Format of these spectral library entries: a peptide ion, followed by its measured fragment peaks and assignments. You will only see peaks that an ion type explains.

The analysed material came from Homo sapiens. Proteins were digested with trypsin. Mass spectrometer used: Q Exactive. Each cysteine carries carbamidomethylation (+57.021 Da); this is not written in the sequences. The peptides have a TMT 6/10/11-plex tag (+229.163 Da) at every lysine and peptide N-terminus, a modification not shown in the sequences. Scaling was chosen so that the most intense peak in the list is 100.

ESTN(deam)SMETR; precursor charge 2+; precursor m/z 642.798
112.086 23 imm R-NH3
158.092 39 y1-NH3
175.119 95 y1
230.170 100 tag ion
259.139 29 y2-NH3
276.166 97 y2
331.217 18 a1
359.211 20 b1
446.245 13 b2
547.294 11 b3
623.279 70 y5
662.318 81 b4
731.340 36 b5-H2O
749.349 68 b5
926.384 18 y8
1009.432 21 b7
Confidence in the match: 0.99

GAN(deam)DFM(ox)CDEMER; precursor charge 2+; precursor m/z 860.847
112.087 13 imm R-NH3
120.080 15 imm F
158.092 19 y1-NH3
175.119 100 y1
230.170 83 tag ion
259.197 11 a1
287.191 20 b1
330.233 28 a2
358.228 28 b2
405.107 13 int. CDE
418.176 14 y3-NH3
435.202 27 y3
473.254 72 b3
546.234 11 y4-H2O
564.244 54 y4
588.279 45 b4
707.350 26 a5
735.351 27 b5
818.390 15 b6-CH4SO
828.846 45 parent-CH4SO 2+
1069.402 38 y8-CH4SO
1093.447 22 b8-CH4SO
1184.432 37 y9-CH4SO
1222.493 14 b9-CH4SO
1299.461 10 y10-CH4SO
Confidence in the match: 0.99

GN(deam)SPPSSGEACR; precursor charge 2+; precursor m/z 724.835
112.086 4 imm R-NH3
157.097 4 int. SP-CO
158.092 8 y1-NH3
175.119 21 y1
185.092 5 int. SP
187.071 4 int. GE
230.170 27 tag ion
282.144 5 int. SPP
287.191 14 b1
318.123 8 y2-NH3
402.218 100 b2
406.187 12 y3
489.249 18 b3
555.242 6 int. PPSSGE
568.293 4 b4-H2O
846.340 4 y8-NH3
863.368 9 y8
943.393 10 y9-NH3
960.417 21 y9
1029.441 9 y10-H2O
1030.424 4 y10-NH3
1043.486 3 b9
1047.450 69 y10
1162.471 6 y11
Confidence in the match: 0.99

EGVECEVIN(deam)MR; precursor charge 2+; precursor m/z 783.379
112.086 2 imm R-NH3
133.042 2 imm C(cam)
157.108 2 y1-H2O
158.092 7 y1-NH3
175.119 23 y1
230.170 16 tag ion
289.132 12 y2-NH3
290.080 2 int. EC
306.159 100 y2
331.217 6 a1
359.212 8 b1
389.149 2 int. VEC
404.160 3 y3-NH3
416.233 10 b2
421.185 7 y3
487.307 8 a3
515.301 9 b3
616.349 3 a4
644.343 13 b4
776.376 5 a5
804.372 8 b5
905.421 11 a6
933.416 19 b6
1004.488 4 a7
1032.481 7 b7
1145.566 2 b8
1260.595 6 b9
Confidence in the match: 0.99